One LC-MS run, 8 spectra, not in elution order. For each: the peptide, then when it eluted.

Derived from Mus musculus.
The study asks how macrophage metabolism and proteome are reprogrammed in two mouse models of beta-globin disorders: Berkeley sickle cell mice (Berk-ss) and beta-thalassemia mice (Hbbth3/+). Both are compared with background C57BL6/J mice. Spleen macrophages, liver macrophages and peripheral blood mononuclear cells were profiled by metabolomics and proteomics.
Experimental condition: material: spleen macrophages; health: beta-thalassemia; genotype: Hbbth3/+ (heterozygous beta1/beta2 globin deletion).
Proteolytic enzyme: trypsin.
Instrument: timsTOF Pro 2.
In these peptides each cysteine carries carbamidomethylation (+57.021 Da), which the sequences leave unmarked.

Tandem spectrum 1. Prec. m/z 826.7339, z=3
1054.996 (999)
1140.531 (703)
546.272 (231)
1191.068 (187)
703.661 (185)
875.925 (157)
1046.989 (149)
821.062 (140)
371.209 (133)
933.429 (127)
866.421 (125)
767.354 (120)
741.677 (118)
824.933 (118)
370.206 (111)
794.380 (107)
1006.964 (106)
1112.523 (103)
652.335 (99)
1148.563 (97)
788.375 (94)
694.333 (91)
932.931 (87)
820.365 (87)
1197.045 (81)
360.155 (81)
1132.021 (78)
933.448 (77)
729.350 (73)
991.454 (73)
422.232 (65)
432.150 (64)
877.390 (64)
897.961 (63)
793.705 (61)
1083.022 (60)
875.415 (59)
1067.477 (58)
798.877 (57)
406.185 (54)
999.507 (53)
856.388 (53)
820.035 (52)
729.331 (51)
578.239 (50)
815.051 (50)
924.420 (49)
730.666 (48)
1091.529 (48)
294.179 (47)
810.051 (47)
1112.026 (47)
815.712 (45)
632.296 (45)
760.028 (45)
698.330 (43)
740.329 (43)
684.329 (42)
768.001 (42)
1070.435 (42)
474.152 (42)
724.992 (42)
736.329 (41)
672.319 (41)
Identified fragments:
294.18  y2
422.23  y3
652.34  y5
767.35  y6
866.42  y7
1091.53  y9
546.27  y9 2+
1148.56  y10
875.42  y15 2+
932.93  y16 2+
1055.00  y18 2+
1112.03  y19 2+
741.68  y19 3+
1140.53  y20 2+
793.71  y21 3+
370.21  b4
729.35  b7
694.33  b13 2+
924.42  y16-NH3 2+
1132.02  y20-NH3 2+
821.06  prec-NH3 3+
360.16  internal PFD
933.43  y16 2+ 13C
1112.52  y19 2+ 13C
Candidates, best first:
1. VVGNPFDSRTEQGPQVDETQFK: 0.99
Elution time: 24.7 minutes

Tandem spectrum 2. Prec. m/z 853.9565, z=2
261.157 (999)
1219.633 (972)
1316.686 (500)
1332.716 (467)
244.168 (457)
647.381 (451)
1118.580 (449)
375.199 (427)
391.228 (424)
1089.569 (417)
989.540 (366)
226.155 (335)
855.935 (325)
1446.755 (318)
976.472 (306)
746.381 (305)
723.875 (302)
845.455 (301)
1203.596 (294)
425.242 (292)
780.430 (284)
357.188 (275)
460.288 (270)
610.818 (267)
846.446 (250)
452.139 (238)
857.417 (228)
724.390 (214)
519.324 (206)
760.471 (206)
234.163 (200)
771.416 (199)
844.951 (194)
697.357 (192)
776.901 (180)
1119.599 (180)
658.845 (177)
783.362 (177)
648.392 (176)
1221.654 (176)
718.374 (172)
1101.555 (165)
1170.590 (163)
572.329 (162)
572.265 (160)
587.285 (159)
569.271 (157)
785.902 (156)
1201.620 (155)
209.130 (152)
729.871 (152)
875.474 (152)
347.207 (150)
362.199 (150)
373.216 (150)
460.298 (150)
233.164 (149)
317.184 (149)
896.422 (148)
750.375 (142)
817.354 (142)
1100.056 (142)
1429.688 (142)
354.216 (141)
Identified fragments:
244.17  y2
391.23  y3
519.32  y4
647.38  y5
760.47  y6
989.54  y8
1118.58  y9
1219.63  y10
1332.72  y11
1446.76  y12
723.88  y12 2+
780.43  y13 2+
261.16  b2
375.20  b3
718.37  b6
1316.69  b11
658.85  b11 2+
226.16  y2-H2O
1101.56  y9-NH3
1201.62  y10-H2O
771.42  y13-H2O 2+
357.19  b3-H2O
1170.59  b10-H2O
233.16  a2
347.21  a3
844.95  prec-H2O 2+
845.46  prec-NH3 2+
Candidates, best first:
1. FLNLTENDIQKFPK: 0.99
Elution time: 29.2 minutes

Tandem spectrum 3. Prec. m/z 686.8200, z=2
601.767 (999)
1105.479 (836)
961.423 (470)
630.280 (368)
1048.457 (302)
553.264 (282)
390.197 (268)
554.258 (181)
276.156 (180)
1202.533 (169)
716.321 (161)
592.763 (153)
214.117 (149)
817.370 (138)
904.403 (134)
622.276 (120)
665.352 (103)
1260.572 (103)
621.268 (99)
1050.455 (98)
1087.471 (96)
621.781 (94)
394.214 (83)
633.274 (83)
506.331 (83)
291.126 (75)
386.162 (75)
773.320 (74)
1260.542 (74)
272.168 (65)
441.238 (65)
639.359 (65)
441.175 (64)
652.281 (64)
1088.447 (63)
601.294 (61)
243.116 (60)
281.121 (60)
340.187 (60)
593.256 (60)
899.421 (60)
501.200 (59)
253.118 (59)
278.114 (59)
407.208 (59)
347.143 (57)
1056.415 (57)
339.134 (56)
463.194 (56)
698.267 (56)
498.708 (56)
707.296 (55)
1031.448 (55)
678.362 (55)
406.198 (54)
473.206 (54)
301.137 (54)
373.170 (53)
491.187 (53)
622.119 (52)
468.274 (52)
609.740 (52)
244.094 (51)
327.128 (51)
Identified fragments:
276.16  y2
390.20  y3
553.26  y4
716.32  y5
817.37  y6
904.40  y7
961.42  y8
1048.46  y9
1105.48  y10
1202.53  y11
601.77  y11 2+
630.28  y12 2+
373.17  y3-NH3
1087.47  y10-H2O
1088.45  y10-NH3
592.76  y11-H2O 2+
593.26  y11-NH3 2+
621.27  y12-H2O 2+
244.09  internal NE
278.11  internal YN
441.18  internal YYN
Candidates, best first:
1. IGPGSGSTYYNEK: 0.99
Elution time: 15.0 minutes

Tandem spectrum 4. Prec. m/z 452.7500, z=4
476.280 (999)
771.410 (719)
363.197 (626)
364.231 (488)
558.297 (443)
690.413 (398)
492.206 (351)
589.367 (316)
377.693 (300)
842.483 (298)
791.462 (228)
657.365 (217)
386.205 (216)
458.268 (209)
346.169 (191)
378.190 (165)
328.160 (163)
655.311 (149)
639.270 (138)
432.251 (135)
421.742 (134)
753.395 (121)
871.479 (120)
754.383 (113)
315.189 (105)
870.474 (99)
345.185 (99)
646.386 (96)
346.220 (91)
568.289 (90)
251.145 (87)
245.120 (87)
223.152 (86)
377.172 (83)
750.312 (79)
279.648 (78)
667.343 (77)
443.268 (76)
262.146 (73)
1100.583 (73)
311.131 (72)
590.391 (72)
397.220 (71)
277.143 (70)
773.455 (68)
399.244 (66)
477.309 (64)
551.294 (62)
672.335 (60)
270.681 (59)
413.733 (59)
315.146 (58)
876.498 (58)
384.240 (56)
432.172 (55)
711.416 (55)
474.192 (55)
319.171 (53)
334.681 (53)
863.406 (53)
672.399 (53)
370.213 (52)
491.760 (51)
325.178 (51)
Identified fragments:
363.20  y3
476.28  y4
589.37  y5
690.41  y6
791.46  y7
551.29  y15 3+
443.27  b4
558.30  b5
279.65  b5 2+
657.37  b6
771.41  b7
386.21  b7 2+
870.47  b8
245.12  y2-NH3
345.19  y3-H2O
346.17  y3-NH3
458.27  y4-H2O
672.40  y6-H2O
773.46  y7-H2O
753.40  b7-H2O
754.38  b7-NH3
377.69  b7-NH3 2+
1100.58  b10-H2O
842.48  a8
Candidates, best first:
1. RKGTDVNVFTTILTSR: 0.99
Elution time: 30.2 minutes

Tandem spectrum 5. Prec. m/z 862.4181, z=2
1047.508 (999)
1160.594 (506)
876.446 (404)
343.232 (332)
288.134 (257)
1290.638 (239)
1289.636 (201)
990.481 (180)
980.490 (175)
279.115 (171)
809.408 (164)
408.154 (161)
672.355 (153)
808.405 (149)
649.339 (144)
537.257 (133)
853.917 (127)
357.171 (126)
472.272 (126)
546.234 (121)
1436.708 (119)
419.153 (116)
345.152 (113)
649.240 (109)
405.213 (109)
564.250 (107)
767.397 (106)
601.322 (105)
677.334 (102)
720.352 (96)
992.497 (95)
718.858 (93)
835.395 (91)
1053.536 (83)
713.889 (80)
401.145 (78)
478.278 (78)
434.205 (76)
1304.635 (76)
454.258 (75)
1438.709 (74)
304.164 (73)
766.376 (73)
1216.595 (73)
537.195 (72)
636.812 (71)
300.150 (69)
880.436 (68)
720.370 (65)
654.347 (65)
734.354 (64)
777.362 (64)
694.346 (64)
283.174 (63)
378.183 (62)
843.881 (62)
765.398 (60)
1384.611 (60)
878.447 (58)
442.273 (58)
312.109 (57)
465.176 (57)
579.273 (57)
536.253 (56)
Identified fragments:
343.23  y3
472.27  y4
601.32  y5
672.36  y6
876.45  y8
990.48  y9
1047.51  y10
1160.59  y11
1289.64  y12
1436.71  y13
718.86  y13 2+
288.13  b3
564.25  b5
677.33  b6
734.35  b7
654.35  y6-H2O
636.81  y12-NH3 2+
546.23  b5-H2O
536.25  a5
649.34  a6
853.92  prec-NH3 2+
279.12  internal MF
378.18  internal VMF
1290.64  y12 13C
Candidates, best first:
1. GVMFELGNGFAEEPVK: 0.99
Elution time: 35.4 minutes

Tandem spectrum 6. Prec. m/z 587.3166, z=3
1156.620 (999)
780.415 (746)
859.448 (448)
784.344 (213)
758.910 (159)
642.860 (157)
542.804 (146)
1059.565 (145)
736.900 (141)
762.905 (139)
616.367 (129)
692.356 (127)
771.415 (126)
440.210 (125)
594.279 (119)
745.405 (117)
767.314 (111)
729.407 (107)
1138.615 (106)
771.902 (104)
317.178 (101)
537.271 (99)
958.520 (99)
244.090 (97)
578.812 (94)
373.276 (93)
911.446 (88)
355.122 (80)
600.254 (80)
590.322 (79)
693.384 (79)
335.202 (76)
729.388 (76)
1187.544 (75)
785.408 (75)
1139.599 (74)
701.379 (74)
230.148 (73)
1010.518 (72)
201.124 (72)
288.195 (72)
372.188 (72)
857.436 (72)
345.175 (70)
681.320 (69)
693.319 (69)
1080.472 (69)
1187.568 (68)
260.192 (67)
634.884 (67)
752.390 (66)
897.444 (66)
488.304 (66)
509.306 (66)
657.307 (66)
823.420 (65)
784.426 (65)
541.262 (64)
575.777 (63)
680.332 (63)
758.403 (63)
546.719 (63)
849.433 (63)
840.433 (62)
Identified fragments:
260.19  y2
373.28  y3
488.30  y4
616.37  y5
745.41  y6
859.45  y7
958.52  y8
1059.57  y9
1156.62  y10
578.81  y10 2+
642.86  y11 2+
693.38  y12 2+
736.90  y13 2+
780.42  y14 2+
201.12  b2
701.38  b7
1138.62  y10-H2O
1139.60  y10-NH3
771.42  y14-H2O 2+
771.90  y14-NH3 2+
784.43  b8-H2O
785.41  b8-NH3
230.15  internal TK
244.09  internal NE
317.18  internal STK
541.26  internal PTVNE
Candidates, best first:
1. SLSSTKPTVNEQDLLK: 0.99
Elution time: 20.4 minutes

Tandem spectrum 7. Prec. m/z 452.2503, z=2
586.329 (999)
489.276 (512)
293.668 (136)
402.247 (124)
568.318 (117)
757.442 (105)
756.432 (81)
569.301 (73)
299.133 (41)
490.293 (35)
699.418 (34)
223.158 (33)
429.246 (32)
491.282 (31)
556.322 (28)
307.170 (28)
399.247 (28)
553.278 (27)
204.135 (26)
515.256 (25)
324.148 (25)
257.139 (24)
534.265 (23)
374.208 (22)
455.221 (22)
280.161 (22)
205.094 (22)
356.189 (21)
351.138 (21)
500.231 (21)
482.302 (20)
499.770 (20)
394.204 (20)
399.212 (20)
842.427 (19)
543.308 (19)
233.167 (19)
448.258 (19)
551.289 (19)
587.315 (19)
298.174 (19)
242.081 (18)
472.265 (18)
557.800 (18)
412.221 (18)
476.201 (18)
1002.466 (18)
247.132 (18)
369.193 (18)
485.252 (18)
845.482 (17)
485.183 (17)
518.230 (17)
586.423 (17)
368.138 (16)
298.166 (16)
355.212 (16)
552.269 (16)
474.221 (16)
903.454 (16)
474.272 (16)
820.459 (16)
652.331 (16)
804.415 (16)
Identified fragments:
402.25  y4
489.28  y5
586.33  y6
293.67  y6 2+
699.42  y7
756.43  y8
205.09  b2
568.32  y6-H2O
569.30  y6-NH3
298.17  internal LPS
Candidates, best first:
1. FGLPSLGGR: 0.99
Elution time: 28.5 minutes

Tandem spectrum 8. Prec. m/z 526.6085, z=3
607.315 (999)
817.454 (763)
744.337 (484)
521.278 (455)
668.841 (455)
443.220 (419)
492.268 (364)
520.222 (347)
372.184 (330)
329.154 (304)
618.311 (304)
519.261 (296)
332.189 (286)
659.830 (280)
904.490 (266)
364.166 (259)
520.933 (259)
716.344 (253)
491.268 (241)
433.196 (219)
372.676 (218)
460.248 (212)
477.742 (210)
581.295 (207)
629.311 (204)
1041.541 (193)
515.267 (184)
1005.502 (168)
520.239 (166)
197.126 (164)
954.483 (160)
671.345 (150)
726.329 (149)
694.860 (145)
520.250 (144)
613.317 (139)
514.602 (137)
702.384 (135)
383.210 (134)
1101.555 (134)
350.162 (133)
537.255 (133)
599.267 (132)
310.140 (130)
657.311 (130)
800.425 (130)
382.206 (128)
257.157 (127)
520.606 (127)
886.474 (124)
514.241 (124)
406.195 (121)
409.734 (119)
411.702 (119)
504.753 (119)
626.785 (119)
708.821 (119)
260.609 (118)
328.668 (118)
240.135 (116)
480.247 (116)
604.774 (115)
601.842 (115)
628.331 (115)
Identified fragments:
332.19  y3
460.25  y4
607.32  y5
817.45  y7
904.49  y8
1041.54  y9
521.28  y9 2+
618.31  y11 2+
668.84  y12 2+
716.34  b13 2+
257.16  y2-H2O
443.22  y4-NH3
800.43  y7-NH3
886.47  y8-H2O
581.30  y10-NH3 2+
659.83  y12-H2O 2+
382.21  b4-H2O
519.26  b5-H2O
520.25  b5-NH3
657.31  b6-NH3
328.67  b6-H2O 2+
329.15  b6-NH3 2+
744.34  b7-NH3
372.18  b7-H2O 2+
372.68  b7-NH3 2+
954.48  b9-NH3
477.74  b9-NH3 2+
1101.56  b10-NH3
520.61  prec-H2O 3+
520.93  prec-NH3 3+
671.35  internal PLFQGQ
Candidates, best first:
1. QITGHHSPLFQGQK: 0.99
Elution time: 12.0 minutes